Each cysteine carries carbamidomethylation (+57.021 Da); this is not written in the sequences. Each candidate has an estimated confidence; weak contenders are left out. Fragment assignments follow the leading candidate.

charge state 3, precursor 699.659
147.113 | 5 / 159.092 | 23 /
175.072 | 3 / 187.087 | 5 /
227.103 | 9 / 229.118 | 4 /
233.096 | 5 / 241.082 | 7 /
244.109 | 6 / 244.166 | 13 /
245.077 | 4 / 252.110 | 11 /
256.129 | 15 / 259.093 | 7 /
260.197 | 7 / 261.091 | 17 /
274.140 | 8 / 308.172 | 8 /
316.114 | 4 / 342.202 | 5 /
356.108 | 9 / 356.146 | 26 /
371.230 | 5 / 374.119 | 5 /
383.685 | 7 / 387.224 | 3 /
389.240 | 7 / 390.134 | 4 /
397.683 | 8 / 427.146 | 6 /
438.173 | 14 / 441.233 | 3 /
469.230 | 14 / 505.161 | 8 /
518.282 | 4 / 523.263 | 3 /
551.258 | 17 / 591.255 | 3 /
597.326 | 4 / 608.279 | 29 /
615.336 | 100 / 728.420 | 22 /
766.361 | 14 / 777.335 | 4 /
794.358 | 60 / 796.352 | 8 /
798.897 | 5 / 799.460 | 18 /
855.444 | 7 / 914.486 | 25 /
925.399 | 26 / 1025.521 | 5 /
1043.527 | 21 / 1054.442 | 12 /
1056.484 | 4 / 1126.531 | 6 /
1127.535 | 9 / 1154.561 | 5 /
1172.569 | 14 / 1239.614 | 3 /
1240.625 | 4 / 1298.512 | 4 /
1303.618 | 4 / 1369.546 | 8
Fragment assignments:
y1	147.113
y2	260.197
y3	389.240
y4	518.282
y5	615.336
y5++	308.172
y6	728.420
y7	799.460
y8	914.486
y9	1043.527
y10	1172.569
y11	1303.618
b2	252.110
b4	438.173
b5	551.258
b6	608.279
b7	794.358
b7++	397.683
b8	925.399
b9	1054.442
b11	1298.512
b12	1369.546
y3-H2O	371.230
y5-H2O	597.326
y9-H2O	1025.521
y10-H2O	1154.561
b6-NH3	591.255
b7-NH3	777.335
a5	523.263
a7	766.361
internal PE	227.103
internal ME-CO	233.096
internal EE-H2O	241.082
internal GW	244.109
internal ED	245.077
internal EE	259.093
internal ME	261.091
internal EDA	316.114
internal EED-H2O	356.108
internal PEE	356.146
internal EED	374.119
internal MEE	390.134
internal LPEE	469.230
internal MEED	505.161
imm. W	159.092
Assignment: NHGEIGWMEEDALPEELK [high, 99%]
PTMs: none
Elemental formula: C91H137N23O32S
Calculated monoisotopic mass: 2095.9521 Da
Backbone bonds with an ion: 15 of 17
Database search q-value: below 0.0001
Observed mass: 2095.955 Da
Order not shown by the fragments: N1-H2, G3-E4

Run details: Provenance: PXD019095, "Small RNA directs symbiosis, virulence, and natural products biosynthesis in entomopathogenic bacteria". The sample under study is from Photorhabdus laumondii. Proteins were digested with trypsin. Measured on Q Exactive.